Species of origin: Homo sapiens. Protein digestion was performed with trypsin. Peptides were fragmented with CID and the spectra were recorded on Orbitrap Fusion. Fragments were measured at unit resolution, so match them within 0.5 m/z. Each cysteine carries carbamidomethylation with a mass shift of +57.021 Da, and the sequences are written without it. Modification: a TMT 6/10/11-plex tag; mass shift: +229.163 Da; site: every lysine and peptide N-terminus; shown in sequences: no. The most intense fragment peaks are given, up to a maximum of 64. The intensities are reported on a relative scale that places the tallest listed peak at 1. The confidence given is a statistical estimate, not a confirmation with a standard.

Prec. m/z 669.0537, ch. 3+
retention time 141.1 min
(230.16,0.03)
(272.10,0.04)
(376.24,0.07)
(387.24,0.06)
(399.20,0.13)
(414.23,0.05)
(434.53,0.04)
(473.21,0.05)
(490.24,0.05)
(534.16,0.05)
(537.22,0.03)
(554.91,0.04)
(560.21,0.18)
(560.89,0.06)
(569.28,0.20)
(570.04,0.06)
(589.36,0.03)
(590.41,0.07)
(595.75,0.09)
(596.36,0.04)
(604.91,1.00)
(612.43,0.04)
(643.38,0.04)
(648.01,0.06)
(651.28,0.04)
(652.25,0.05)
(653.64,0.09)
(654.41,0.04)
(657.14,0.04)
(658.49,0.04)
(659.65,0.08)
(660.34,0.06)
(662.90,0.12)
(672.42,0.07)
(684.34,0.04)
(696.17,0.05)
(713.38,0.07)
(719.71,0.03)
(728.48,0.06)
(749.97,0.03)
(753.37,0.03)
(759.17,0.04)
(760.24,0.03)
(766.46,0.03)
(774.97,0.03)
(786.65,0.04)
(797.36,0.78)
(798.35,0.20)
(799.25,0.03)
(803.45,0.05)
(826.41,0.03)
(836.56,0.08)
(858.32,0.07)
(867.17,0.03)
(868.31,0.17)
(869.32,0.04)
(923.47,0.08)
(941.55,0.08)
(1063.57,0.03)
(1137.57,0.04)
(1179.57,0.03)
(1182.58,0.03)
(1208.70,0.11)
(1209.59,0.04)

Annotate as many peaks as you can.
272.10: y2 +PR
569.28: y5 +PTV
797.36: y7 +PM
399.20: y7++
868.31: y8 +A
1179.57: y11 +PTL
590.41: y11++
672.42: b4
826.41: b6 +PG
923.47: b7 +P
1137.57: b9 +TL
1208.70: b10 +A
604.91: b10++
653.64: b11++ +P
560.21: b9-H2O++
595.75: b10-H2O++
662.90: parent-H2O+++
798.35: y7 isotope
869.32: y8 isotope
1209.59: b10 isotope

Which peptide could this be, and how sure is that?
#1 ILSEPGPTLAPMPTVPR - probable, 90%

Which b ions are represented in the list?
b4, b6, b7, b9, b10 and b11.